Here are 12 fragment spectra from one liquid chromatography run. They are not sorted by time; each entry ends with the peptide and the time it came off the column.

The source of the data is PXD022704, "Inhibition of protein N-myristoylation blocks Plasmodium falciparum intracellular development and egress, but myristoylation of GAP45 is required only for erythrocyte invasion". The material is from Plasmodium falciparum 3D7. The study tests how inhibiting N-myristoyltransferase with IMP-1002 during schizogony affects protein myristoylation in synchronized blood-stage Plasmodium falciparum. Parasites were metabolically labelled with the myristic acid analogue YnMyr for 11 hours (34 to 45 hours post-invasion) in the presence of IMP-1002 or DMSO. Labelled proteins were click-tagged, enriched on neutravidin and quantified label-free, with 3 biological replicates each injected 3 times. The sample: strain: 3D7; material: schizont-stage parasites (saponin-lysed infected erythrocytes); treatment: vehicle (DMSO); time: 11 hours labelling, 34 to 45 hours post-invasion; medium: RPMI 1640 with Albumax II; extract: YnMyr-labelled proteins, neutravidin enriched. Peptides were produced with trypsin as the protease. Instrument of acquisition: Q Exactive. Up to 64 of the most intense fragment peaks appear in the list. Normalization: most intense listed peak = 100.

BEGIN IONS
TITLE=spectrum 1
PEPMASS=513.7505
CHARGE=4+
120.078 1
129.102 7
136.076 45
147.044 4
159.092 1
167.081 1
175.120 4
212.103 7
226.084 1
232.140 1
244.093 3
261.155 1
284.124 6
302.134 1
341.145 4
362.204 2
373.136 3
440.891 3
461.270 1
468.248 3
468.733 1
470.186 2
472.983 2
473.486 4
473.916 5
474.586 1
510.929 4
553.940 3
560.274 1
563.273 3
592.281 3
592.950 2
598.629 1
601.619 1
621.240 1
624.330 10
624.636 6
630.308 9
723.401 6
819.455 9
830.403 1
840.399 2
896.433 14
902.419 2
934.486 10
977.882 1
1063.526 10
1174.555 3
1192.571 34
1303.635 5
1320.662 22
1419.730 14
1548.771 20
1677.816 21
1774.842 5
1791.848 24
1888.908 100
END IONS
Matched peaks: [(175.120, "y1"), (819.455, "y6"), (934.486, "y7"), (1063.526, "y8"), (1192.571, "y9"), (1320.662, "y10"), (440.891, "y10+++"), (1419.730, "y11"), (473.916, "y11+++"), (1548.771, "y12"), (1677.816, "y13"), (1791.848, "y14"), (896.433, "y14++"), (1888.908, "y15"), (630.308, "y15+++"), (472.983, "y15++++"), (1174.555, "y9-H2O"), (1303.635, "y10-NH3"), (830.403, "y13-H2O++"), (1774.842, "y14-NH3"), (212.103, "PN internal"), (226.084, "NE-H2O internal"), (244.093, "NE internal"), (341.145, "PNE internal"), (373.136, "NEE internal"), (470.186, "PNEE internal"), (120.078, "F immonium"), (136.076, "Y immonium")]
Putative peptide: YPNEEVKEEDRFNLNR
Confidence: 99%
Eluted at 35.3 min

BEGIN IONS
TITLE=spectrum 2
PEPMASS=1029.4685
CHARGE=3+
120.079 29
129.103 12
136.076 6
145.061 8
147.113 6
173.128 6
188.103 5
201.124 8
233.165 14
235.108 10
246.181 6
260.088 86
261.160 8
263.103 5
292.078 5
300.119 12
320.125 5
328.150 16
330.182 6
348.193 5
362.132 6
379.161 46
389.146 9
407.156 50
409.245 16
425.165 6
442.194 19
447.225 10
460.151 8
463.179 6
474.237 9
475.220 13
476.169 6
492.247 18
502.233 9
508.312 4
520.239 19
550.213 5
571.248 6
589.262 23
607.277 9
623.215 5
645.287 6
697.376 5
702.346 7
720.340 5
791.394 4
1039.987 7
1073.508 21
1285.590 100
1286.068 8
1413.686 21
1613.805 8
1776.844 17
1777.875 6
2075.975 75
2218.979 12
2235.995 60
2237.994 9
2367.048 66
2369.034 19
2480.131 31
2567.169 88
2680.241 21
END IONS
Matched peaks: [(147.113, "y1"), (246.181, "y2"), (409.245, "y3"), (508.312, "y4"), (1073.508, "y9"), (1285.590, "y11"), (1413.686, "y12"), (1613.805, "y14"), (2075.975, "y18"), (2235.995, "y19"), (2367.048, "y20"), (2480.131, "y21"), (2567.169, "y22"), (2680.241, "y23"), (145.061, "b2"), (260.088, "b3"), (407.156, "b4"), (520.239, "b5"), (607.277, "b6"), (129.103, "y1-H2O"), (2218.979, "y19-NH3"), (389.146, "b4-H2O"), (502.233, "b5-H2O"), (589.262, "b6-H2O"), (702.346, "b7-H2O"), (379.161, "a4"), (492.247, "a5"), (173.128, "IS-CO internal"), (201.124, "IS internal"), (233.165, "FI-CO internal"), (235.108, "FS internal"), (261.160, "FI internal"), (263.103, "DF internal"), (292.078, "MC(cam) internal"), (300.119, "PSD internal"), (320.125, "GDF internal"), (330.182, "FIS-H2O internal"), (348.193, "FIS internal"), (460.151, "C(cam)PSD internal"), (463.179, "PSDY internal"), (550.213, "PSDYS internal"), (120.079, "F immonium"), (136.076, "Y immonium")]
Putative peptide: SGDFISLMC(cam)PSDYSIKPDGC(cam)FSNVYVK
Confidence: 99%
Eluted at 87.0 min

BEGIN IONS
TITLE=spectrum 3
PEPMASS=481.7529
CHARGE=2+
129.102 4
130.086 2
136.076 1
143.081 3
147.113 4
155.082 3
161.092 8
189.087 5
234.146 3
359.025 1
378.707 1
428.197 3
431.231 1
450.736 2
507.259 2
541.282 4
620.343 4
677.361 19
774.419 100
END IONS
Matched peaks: [(147.113, "y1"), (234.146, "y2"), (507.259, "y4"), (620.343, "y5"), (677.361, "y6"), (774.419, "y7"), (431.231, "y8++"), (189.087, "b2"), (129.102, "y1-H2O"), (130.086, "y1-NH3"), (378.707, "y7-H2O++"), (161.092, "a2"), (155.082, "PG internal"), (428.197, "PGLC(cam) internal"), (541.282, "PGLC(cam)L internal")]
Putative peptide: TSPGLC(cam)LSK
Confidence: 99%
Eluted at 30.8 min

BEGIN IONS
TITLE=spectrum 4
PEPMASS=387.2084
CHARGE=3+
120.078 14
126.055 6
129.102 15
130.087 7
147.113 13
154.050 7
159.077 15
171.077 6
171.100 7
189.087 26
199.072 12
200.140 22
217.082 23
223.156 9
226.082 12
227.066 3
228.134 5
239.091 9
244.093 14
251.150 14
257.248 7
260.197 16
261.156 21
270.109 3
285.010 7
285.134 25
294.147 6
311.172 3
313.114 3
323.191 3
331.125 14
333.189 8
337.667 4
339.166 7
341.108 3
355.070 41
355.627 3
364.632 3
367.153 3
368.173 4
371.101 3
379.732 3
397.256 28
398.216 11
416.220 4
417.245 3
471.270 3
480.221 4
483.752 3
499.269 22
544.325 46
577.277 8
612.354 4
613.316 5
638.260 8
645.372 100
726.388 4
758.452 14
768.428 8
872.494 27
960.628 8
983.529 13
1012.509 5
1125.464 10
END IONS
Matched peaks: [(147.113, "y1"), (260.197, "y2"), (397.256, "y3"), (544.325, "y4"), (645.372, "y5"), (323.191, "y5++"), (758.452, "y6"), (379.732, "y6++"), (872.494, "y7"), (159.077, "b2"), (129.102, "y1-H2O"), (130.087, "y1-NH3"), (983.529, "y8-H2O"), (270.109, "b3-H2O"), (313.114, "SEN-H2O internal"), (331.125, "SEN internal"), (398.216, "FHI internal"), (499.269, "ITFH internal")]
Putative peptide: ASENITFHIK
Confidence: 99%
Eluted at 34.8 min

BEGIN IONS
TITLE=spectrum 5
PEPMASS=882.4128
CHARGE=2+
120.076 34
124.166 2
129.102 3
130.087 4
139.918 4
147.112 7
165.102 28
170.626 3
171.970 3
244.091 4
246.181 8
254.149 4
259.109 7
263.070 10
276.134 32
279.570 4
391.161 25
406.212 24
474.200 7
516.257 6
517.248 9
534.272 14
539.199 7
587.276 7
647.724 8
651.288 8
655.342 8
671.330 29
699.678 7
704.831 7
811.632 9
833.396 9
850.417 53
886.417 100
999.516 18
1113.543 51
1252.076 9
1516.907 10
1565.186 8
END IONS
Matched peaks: [(147.112, "y1"), (246.181, "y2"), (406.212, "y3"), (534.272, "y4"), (671.330, "y5"), (886.417, "y7"), (999.516, "y8"), (1113.543, "y9"), (276.134, "b2"), (391.161, "b3"), (651.288, "b5"), (129.102, "y1-H2O"), (130.087, "y1-NH3"), (516.257, "y4-H2O"), (517.248, "y4-NH3"), (259.109, "b2-NH3"), (474.200, "b4-CH4SO"), (850.417, "parent-CH4SO++"), (244.091, "QD internal"), (263.070, "DM(ox) internal")]
Putative peptide: FQDM(ox)LNISQHQC(cam)VK
Confidence: 99%
Eluted at 34.5 min

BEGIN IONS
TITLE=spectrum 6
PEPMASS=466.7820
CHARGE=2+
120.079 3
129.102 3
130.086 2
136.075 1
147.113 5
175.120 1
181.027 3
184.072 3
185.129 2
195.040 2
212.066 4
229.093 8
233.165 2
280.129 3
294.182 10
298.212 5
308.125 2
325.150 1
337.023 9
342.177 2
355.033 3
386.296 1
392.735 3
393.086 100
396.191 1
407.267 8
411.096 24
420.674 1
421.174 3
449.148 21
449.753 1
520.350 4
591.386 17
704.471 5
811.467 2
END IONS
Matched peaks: [(147.113, "y1"), (294.182, "y2"), (407.267, "y3"), (520.350, "y4"), (591.386, "y5"), (704.471, "y6"), (229.093, "b2"), (342.177, "b3"), (129.102, "y1-H2O"), (130.086, "y1-NH3"), (212.066, "b2-NH3"), (325.150, "b3-NH3"), (396.191, "b4-NH3"), (298.212, "IAI internal"), (120.079, "F immonium")]
Putative peptide: NNIAIIFK
Confidence: 99%
Eluted at 53.9 min

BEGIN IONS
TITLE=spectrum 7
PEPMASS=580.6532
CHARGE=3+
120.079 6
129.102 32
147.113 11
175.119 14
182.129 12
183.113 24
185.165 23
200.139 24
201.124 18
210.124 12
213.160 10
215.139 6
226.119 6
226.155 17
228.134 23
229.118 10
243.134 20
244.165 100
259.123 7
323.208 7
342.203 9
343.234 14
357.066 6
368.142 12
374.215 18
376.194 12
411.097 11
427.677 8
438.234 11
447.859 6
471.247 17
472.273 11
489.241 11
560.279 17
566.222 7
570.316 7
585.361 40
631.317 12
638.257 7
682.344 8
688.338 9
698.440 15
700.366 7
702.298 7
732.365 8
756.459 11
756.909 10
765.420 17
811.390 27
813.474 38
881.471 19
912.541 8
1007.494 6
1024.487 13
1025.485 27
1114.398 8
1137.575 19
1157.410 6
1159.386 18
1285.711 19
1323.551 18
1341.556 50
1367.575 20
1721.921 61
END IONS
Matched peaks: [(147.113, "y1"), (244.165, "y2"), (343.234, "y3"), (472.273, "y4"), (585.361, "y5"), (698.440, "y6"), (813.474, "y7"), (912.541, "y8"), (700.366, "y12++"), (756.909, "y13++"), (228.134, "b2"), (129.102, "y1-H2O"), (226.155, "y2-H2O"), (210.124, "b2-H2O"), (323.208, "b3-H2O"), (438.234, "b4-H2O"), (682.344, "b6-NH3"), (811.390, "b7-NH3"), (1024.487, "b9-H2O"), (1025.485, "b9-NH3"), (1137.575, "b10-H2O"), (200.139, "a2"), (342.203, "DIL internal"), (471.247, "DILE internal")]
Putative peptide: QVLDKDEVDILEVPK
Confidence: 99%
Eluted at 57.6 min

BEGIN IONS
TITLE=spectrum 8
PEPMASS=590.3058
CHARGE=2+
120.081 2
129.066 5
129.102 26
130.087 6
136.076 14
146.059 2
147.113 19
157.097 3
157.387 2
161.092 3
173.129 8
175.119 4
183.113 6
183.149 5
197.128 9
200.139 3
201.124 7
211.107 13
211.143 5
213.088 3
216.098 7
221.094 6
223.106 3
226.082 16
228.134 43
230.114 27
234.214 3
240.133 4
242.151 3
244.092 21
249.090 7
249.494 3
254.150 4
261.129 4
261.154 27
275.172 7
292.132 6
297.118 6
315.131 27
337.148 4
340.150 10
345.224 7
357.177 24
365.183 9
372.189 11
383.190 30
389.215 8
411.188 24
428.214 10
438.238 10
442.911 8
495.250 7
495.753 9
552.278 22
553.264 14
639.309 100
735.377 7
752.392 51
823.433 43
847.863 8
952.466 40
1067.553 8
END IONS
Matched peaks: [(147.113, "y1"), (261.154, "y2"), (389.215, "y3"), (552.278, "y4"), (639.309, "y5"), (752.392, "y6"), (823.433, "y7"), (952.466, "y8"), (228.134, "b2"), (357.177, "b3"), (428.214, "b4"), (129.102, "y1-H2O"), (130.087, "y1-NH3"), (372.189, "y3-NH3"), (211.107, "b2-NH3"), (340.150, "b3-NH3"), (411.188, "b4-NH3"), (200.139, "a2"), (173.129, "IS-CO internal"), (183.113, "IS-H2O internal"), (201.124, "IS internal"), (216.098, "NE-CO internal"), (226.082, "NE-H2O internal"), (244.092, "NE internal"), (292.132, "YQ internal"), (297.118, "NEA-H2O internal"), (315.131, "NEA internal"), (136.076, "Y immonium")]
Putative peptide: INEAISYQNK
Confidence: 99%
Eluted at 27.9 min

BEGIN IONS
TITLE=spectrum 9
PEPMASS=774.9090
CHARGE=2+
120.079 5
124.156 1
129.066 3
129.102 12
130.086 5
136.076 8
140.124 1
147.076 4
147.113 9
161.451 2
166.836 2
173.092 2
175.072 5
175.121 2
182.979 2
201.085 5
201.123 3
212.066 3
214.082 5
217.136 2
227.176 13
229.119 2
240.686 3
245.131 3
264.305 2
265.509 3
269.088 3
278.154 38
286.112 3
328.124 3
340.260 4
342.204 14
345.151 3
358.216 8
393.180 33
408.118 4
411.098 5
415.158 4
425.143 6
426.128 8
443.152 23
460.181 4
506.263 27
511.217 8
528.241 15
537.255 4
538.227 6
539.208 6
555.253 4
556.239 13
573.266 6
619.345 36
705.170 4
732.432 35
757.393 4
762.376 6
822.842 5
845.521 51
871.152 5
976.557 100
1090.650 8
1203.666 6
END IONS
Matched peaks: [(147.113, "y1"), (278.154, "y2"), (393.180, "y3"), (506.263, "y4"), (619.345, "y5"), (732.432, "y6"), (845.521, "y7"), (976.557, "y8"), (1203.666, "y10"), (175.072, "b2"), (460.181, "b5"), (573.266, "b6"), (129.102, "y1-H2O"), (130.086, "y1-NH3"), (214.082, "b3-H2O"), (328.124, "b4-H2O"), (443.152, "b5-NH3"), (555.253, "b6-H2O"), (556.239, "b6-NH3"), (147.076, "a2"), (201.123, "LD-CO internal"), (217.136, "LM-CO internal"), (227.176, "LL internal"), (229.119, "LD internal"), (245.131, "LM internal"), (286.112, "GNN internal"), (340.260, "LLL internal"), (342.204, "LLD internal"), (358.216, "LML internal")]
Putative peptide: SSGNNLMLLLLDMK
Confidence: 99%
Eluted at 96.5 min

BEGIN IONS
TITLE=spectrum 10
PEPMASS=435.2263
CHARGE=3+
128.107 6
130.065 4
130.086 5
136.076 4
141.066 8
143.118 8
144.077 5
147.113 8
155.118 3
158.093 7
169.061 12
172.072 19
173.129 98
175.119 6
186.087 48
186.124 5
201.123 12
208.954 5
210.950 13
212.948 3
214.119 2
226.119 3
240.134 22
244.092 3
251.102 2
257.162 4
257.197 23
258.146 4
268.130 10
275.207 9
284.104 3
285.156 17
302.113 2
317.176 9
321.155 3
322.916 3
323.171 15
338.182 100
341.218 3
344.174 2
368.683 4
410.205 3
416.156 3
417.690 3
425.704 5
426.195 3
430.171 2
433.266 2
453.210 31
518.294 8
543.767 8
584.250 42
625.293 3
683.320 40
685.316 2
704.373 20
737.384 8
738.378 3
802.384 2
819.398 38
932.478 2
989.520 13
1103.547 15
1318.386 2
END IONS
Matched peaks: [(147.113, "y1"), (275.207, "y2"), (518.294, "y4"), (704.373, "y5"), (819.398, "y6"), (410.205, "y6++"), (932.478, "y7"), (1103.547, "y9"), (201.123, "b2"), (130.086, "y1-NH3"), (257.197, "y2-H2O"), (344.174, "y5-NH3++"), (543.767, "y9-NH3++"), (173.129, "a2"), (285.156, "NGI internal"), (416.156, "DWN internal"), (430.171, "WNE internal")]
Putative peptide: TVNGIDWNEKK
Confidence: 99%
Eluted at 29.1 min

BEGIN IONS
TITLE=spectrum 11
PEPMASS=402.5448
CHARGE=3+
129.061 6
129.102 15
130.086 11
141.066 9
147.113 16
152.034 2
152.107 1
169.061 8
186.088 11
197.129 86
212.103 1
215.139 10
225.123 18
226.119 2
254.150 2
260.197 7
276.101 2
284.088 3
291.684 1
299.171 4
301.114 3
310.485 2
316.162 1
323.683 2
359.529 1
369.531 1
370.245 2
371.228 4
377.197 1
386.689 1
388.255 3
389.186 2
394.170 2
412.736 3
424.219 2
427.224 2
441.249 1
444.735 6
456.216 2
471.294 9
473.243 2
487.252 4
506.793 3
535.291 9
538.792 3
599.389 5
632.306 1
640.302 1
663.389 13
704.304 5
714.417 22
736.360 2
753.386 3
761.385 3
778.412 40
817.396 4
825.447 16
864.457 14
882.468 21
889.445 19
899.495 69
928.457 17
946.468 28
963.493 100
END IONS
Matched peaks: [(147.113, "y1"), (260.197, "y2"), (388.255, "y3"), (535.291, "y4"), (663.389, "y5"), (778.412, "y6"), (963.493, "y8"), (538.792, "y9++"), (359.529, "y9+++"), (129.102, "y1-H2O"), (130.086, "y1-NH3"), (370.245, "y3-H2O"), (371.228, "y3-NH3"), (471.294, "y4-CH4SO"), (599.389, "y5-CH4SO"), (323.683, "y5-NH3++"), (714.417, "y6-CH4SO"), (761.385, "y6-NH3"), (889.445, "y7-NH3"), (444.735, "y7-H2O++"), (899.495, "y8-CH4SO"), (946.468, "y8-NH3"), (473.243, "y8-H2O++"), (506.793, "y9-CH4SO++"), (225.123, "b2-H2O"), (215.139, "a2"), (186.088, "GQ internal"), (276.101, "M(ox)Q internal"), (299.171, "LGQ internal"), (301.114, "GQD internal"), (389.186, "M(ox)QI internal")]
Putative peptide: ELGQDKM(ox)QIK
Confidence: 99%
Eluted at 16.2 min

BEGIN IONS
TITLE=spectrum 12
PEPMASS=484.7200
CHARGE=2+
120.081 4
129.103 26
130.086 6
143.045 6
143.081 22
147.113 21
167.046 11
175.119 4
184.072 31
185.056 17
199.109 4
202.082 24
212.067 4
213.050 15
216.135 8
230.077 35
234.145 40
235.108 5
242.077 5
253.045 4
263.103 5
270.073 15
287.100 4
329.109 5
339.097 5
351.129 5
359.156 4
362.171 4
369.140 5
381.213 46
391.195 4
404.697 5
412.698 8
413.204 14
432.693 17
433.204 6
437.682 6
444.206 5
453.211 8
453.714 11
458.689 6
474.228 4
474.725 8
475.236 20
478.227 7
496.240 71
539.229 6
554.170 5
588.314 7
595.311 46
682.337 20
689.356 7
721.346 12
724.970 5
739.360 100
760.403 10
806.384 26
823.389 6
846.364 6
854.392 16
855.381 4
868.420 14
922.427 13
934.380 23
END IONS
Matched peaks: [(147.113, "y1"), (234.145, "y2"), (381.213, "y3"), (496.240, "y4"), (595.311, "y5"), (682.337, "y6"), (739.360, "y7"), (854.392, "y8"), (230.077, "b2"), (287.100, "b3"), (129.103, "y1-H2O"), (130.086, "y1-NH3"), (216.135, "y2-H2O"), (478.227, "y4-H2O"), (721.346, "y7-H2O"), (212.067, "b2-H2O"), (213.050, "b2-NH3"), (270.073, "b3-NH3"), (202.082, "a2"), (235.108, "FS internal"), (263.103, "DF internal"), (359.156, "DGSV internal"), (362.171, "VDF internal"), (120.081, "F immonium")]
Putative peptide: NDGSVDFSK
Confidence: 99%
Eluted at 24.6 min